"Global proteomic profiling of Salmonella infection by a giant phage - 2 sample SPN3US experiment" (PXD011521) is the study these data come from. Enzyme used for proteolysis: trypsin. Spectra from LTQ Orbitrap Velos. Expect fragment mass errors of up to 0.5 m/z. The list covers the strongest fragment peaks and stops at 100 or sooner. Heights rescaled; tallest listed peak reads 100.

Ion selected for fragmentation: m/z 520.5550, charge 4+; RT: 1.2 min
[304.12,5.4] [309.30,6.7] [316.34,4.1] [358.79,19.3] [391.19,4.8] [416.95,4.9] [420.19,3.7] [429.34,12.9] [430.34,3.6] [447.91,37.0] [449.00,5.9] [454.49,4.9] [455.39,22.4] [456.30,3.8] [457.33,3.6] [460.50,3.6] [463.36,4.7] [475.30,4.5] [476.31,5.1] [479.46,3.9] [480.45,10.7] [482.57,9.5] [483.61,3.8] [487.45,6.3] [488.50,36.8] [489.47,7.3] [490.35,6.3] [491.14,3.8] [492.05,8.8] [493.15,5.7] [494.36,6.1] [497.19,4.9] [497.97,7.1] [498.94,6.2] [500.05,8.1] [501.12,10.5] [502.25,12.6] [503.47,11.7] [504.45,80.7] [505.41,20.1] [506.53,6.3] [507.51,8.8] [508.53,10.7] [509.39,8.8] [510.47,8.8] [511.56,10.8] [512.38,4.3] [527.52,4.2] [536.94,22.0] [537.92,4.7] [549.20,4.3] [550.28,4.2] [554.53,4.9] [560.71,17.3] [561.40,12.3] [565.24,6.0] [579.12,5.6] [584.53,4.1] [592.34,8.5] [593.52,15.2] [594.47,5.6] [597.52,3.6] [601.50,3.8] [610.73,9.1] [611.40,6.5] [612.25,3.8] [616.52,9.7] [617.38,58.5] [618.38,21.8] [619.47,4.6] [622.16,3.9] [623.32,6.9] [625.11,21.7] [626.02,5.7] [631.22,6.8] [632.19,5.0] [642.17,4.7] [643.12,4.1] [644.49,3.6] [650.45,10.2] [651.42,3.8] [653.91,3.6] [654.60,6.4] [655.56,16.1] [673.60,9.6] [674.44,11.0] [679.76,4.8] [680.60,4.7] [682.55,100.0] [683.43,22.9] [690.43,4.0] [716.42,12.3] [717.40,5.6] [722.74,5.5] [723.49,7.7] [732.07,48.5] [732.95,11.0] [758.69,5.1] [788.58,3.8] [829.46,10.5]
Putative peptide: RYALLVDQLIGQHQVVVK
Assignment confidence: high
Could also be: -
PTMs: none; Elemental formula: C95H159N27O25; Precursor error: -4.4 ppm; Intensity explained: 47%; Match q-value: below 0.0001
Annotation:
| m/z | ion |
|---|---|
| 447.91 | y8++ |
| 504.45 | y9++ |
| 560.71 | y10++ |
| 625.11 | y11++ |
| 682.55 | y12++ |
| 732.07 | y13++ |
| 488.50 | y13+++ |
| 391.19 | b3 |
| 617.38 | b5 |
| 716.42 | b6 |
| 358.79 | b6++ |
| 480.45 | b8++ |
| 536.94 | b9++ |
| 593.52 | b10++ |
| 618.38 | b5 isotope |
| 717.40 | b6 isotope |